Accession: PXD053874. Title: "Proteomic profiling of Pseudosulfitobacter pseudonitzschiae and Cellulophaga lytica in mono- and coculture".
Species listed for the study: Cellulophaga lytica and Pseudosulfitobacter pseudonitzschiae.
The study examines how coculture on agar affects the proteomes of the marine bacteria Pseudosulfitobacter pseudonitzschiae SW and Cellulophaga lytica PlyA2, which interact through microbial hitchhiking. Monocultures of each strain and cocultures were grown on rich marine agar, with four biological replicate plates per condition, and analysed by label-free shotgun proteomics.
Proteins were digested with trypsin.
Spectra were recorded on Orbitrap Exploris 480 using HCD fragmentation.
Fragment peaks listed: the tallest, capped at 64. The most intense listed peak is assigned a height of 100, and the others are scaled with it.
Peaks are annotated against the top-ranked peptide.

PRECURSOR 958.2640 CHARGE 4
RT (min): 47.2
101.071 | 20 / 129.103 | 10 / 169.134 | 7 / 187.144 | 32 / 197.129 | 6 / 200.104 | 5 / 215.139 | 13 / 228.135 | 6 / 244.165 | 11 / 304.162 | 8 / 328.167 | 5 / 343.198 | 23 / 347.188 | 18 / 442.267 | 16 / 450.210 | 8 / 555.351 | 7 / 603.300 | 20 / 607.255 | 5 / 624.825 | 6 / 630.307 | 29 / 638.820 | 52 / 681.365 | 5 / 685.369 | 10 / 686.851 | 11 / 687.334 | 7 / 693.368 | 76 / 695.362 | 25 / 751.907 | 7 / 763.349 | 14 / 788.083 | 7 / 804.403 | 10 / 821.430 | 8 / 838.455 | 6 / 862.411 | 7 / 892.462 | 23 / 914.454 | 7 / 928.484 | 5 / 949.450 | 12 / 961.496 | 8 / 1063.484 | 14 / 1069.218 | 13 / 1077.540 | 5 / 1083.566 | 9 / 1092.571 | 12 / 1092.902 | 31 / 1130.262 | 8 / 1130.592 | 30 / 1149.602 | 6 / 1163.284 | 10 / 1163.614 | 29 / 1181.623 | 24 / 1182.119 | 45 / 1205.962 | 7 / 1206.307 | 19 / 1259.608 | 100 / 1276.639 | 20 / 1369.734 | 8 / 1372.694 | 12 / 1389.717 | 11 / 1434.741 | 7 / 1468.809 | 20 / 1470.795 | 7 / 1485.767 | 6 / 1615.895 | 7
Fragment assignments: 244.17 -> y2 +PK; 693.37 -> y7; 347.19 -> y7^2; 821.43 -> y8 +Q; 892.46 -> y9 +A; 1149.60 -> y12 +SGI; 1434.74 -> y15 +GDL; 838.46 -> y17^2 +LK; 961.50 -> y19^2 +MD; 1083.57 -> y21^2 +ML; 1181.62 -> y23^2 +PV; 788.08 -> y23^3; 1092.57 -> y32^3; 1130.26 -> y33^3 +L; 1163.28 -> y34^3 +V; 1205.96 -> y35^3 +Q; 215.14 -> b2 +TL; 343.20 -> b3 +Q; 442.27 -> b4 +V; 555.35 -> b5 +L; 1369.73 -> b13; 685.37 -> b13^2; 1468.81 -> b14 +V; 129.10 -> y1-18; 804.40 -> y8-17; 197.13 -> b2-18; 187.14 -> a2; 328.17 -> int PVM; 450.21 -> int PSAGH; 101.07 -> immonium Q; 1092.90 -> y32^3 isotope; 1130.59 -> y33^3 isotope; 1163.61 -> y34^3 isotope; 1182.12 -> y23^2 isotope; 1206.31 -> y35^3 isotope
Top candidate: TLQVLAENLSDKGVPVMLMDLKGDLSGIAQPSAGHPK, fairly high
Mods: none; Elemental formula: C167H281N45O53S2; Precursor error: +3.9 ppm; Bonds covered: 15 of 36; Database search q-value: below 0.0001; Protein: Helicase HerA-like C-terminal domain-containing protein (Celly_2192, F0RF38); Position in protein: 63-99; Taxon: Cellulophaga lytica; Precursor neutral mass: 3829.027 Da
Likely also present: SGLYDKVWQAGAILLPVNSVGVMGDER/3 at m/z 958.84, with 304.16 -> y2; 607.26 -> y5; 862.41 -> y8; 1063.48 -> y10; 1077.54 -> b9; 1259.61 -> y12; 1276.64 -> b12; 1372.69 -> y13; 1389.72 -> b13; 1485.77 -> y14; 1615.90 -> b15